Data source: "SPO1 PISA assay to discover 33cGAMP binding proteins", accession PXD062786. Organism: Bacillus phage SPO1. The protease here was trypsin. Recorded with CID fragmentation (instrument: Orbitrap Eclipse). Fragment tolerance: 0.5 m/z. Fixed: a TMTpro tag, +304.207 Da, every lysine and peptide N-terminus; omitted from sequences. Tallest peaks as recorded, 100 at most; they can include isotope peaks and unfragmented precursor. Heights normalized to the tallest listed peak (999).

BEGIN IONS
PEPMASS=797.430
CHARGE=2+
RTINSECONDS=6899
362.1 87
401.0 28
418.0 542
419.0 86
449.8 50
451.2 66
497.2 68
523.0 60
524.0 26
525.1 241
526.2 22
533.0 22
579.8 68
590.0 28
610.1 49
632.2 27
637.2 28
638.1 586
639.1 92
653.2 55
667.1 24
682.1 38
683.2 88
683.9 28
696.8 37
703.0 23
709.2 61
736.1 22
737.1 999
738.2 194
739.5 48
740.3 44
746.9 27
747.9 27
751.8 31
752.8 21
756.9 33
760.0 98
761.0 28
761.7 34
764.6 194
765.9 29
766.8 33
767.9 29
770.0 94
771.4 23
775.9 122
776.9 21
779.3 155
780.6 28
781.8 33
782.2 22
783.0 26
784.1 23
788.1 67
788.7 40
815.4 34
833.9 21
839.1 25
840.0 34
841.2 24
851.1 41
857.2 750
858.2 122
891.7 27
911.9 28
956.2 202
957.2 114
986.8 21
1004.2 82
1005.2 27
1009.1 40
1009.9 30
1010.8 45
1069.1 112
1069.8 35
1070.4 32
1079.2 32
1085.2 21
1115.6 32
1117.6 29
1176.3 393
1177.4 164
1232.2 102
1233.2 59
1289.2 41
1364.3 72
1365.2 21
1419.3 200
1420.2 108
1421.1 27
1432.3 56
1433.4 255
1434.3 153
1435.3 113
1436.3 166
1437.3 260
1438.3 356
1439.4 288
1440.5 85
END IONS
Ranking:
1. GYIVPGLGDAGDR [99%]
Formula: C64[13C]7H113N17[15N]2O22
Monoisotopic mass: 1592.8483 Da
Matched intensity: 57%
Bonds covered: 10 of 12
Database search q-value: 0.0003
Identified fragments:
- y4, 418.0
- y5, 533.0
- y6, 590.0
- y7, 703.0
- y8, 760.0
- y9, 857.2
- y10, 956.2
- y11, 1069.1
- y12, 1232.2
- b1, 362.1
- b2, 525.1
- b3, 638.1
- b4, 737.1
- b7, 1004.2
- b9, 1176.3
- b12, 1419.3
- y9-H2O, 839.1
- y9-NH3, 840.0
- a2, 497.2
- a3, 610.1
- a4, 709.2
- y4 iso1, 419.0
- b2 iso1, 526.2
- b3 iso1, 639.1
- b4 iso1, 738.2
- y8 iso1, 761.0
- y9 iso1, 858.2
- y10 iso1, 957.2
- b7 iso1, 1005.2
- b9 iso1, 1177.4
- y12 iso1, 1233.2
- b12 iso1, 1420.2